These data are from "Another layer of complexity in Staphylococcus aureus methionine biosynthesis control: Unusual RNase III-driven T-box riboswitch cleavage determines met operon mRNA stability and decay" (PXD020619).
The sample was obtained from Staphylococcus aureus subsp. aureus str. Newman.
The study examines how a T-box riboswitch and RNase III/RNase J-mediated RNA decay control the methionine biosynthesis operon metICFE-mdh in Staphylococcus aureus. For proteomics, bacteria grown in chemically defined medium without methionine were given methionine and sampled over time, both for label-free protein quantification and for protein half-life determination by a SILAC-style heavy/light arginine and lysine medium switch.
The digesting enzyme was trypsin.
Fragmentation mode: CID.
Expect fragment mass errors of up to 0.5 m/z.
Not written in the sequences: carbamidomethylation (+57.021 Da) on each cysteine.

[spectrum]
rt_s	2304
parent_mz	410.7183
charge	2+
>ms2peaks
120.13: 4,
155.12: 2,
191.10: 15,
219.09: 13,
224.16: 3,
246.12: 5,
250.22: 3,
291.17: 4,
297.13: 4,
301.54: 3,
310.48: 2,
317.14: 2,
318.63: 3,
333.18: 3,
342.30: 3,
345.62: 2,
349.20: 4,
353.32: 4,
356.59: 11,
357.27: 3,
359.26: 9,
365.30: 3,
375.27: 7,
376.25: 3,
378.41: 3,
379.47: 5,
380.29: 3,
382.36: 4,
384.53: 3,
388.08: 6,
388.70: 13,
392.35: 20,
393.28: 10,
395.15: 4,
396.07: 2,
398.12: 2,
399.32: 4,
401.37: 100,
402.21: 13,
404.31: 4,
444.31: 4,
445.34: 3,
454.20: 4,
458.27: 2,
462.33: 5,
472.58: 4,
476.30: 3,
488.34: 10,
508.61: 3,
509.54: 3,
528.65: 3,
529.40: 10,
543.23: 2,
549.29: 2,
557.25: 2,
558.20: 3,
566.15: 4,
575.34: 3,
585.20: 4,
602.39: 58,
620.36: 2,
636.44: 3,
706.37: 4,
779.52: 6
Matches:
1) AFNEIAR, probable
Modifications: none | Monoisotopic mass: 819.4239 Da | Mass error: -2.3 ppm | Cleavages seen: 4 of 6 | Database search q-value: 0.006 | Precursor neutral mass: 819.422 Da | Residues the ladder does not order: A1-F2, A6-R7
Fragment annotation:
imm F 120.13
a2 191.10
b2 219.09
y2 246.12
b3 333.18
y3 359.26
precursor-H2O^2 401.37
b4-H2O 444.31
b4 462.33
y4 488.34
b5-H2O 557.25
b5 575.34
y5 602.39